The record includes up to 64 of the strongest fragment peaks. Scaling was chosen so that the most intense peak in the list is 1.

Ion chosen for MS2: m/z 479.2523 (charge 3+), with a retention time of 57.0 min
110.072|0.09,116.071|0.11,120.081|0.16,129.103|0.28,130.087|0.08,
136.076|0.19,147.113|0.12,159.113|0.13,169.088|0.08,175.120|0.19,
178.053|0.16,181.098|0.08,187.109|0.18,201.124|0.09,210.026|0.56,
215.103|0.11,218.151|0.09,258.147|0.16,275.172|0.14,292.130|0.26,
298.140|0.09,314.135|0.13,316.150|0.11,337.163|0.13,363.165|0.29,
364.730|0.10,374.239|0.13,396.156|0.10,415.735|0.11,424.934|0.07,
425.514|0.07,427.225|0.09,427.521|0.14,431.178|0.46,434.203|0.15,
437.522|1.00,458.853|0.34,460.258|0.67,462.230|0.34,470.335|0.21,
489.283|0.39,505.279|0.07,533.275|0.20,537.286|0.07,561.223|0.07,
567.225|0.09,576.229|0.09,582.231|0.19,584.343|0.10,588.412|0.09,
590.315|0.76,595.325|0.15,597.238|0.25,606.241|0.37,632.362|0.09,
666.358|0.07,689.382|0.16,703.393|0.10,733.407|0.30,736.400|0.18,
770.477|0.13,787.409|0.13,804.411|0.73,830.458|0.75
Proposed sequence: VAYQAVDVTDVQK, confident, 99%
Chemical formula: C63H102N16O22 | Calculated mass: 1434.7355 Da | Mass error: -0.3 ppm | Bonds covered: 8 of 12 | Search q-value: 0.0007 | Protein match: 3-dehydrosphinganine reductase (CHLRE_17g702750v5, A0A2K3CP34) | Position in protein: 67-79 | Species: Chlamydomonas reinhardtii | Measured neutral mass: 1434.735 Da | Stretches of unproven order: V1-Q4, T9-D10
Annotated peaks:
147.113	y1+
275.172	y2+
374.239	y3+
590.315	y5+
689.382	y6+
804.411	y7+
462.230	b4+
533.275	b5+
129.103	y1-H2O+
130.087	y1-NH3+
258.147	y2-NH3+
505.279	a5+
298.140	int DVT-H2O
316.150	int DVT
363.165	int AYQ
431.178	int DVTD
434.203	int AYQA
136.076	immonium Y

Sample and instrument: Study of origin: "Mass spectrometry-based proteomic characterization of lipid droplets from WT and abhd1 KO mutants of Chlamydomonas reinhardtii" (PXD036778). The sample comes from Chlamydomonas reinhardtii. Lipid droplets were isolated from nitrogen-starved Chlamydomonas reinhardtii wild type and two abhd1 insertional knockout mutants. Label-free proteomics compares the LD protein composition between the mutants and wild type, with three replicates each. Experimental condition: material: isolated lipid droplets; treatment: nitrogen starvation; genotype: abhd1-1 knockout. The peptides come from proteins digested with trypsin. The instrument was Q Exactive HF.